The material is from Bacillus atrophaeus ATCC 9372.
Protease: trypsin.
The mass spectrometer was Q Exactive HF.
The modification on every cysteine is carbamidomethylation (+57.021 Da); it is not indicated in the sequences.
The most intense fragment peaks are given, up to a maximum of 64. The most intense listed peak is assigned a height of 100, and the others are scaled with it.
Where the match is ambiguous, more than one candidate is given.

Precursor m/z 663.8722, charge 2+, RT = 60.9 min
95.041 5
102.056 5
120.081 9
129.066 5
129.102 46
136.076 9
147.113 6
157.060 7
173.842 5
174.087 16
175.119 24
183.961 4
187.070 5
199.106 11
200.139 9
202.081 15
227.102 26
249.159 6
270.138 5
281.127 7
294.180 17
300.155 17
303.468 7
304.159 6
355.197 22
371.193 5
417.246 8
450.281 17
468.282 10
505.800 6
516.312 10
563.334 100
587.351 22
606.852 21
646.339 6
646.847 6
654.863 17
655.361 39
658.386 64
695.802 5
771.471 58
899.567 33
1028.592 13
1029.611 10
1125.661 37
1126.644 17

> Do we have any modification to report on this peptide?
No modification to report.

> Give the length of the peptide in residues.
Its length is 12 residues.

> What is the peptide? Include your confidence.
1. NSPEKLAAVLER (99%)

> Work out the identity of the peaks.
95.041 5 none
102.056 5 imm(E)
120.081 9 none
129.066 5 none
129.102 46 none
136.076 9 none
147.113 6 none
157.060 7 none
173.842 5 none
174.087 16 a(2)
175.119 24 y(1)
183.961 4 none
187.070 5 none
199.106 11 internal-PE-CO
200.139 9 none
202.081 15 b(2)
227.102 26 internal-PE
249.159 6 none
270.138 5 none
281.127 7 b(3)-H2O
294.180 17 none
300.155 17 none
303.468 7 none
304.159 6 y(2)
355.197 22 internal-PEK
371.193 5 none
417.246 8 y(3)
450.281 17 y(8)(2+)
468.282 10 internal-PEKL
505.800 6 y(9)-H2O(2+)
516.312 10 y(4)
563.334 100 y(10)(2+)
587.351 22 y(5)
606.852 21 y(11)(2+)
646.339 6 none
646.847 6 none
654.863 17 prec-H2O(2+)
655.361 39 prec-NH3(2+)
658.386 64 y(6)
695.802 5 none
771.471 58 y(7)
899.567 33 y(8)
1028.592 13 y(9)
1029.611 10 none
1125.661 37 y(10)
1126.644 17 none

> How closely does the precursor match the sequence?
The calculated m/z is 663.8724, so the error is -0.4 ppm.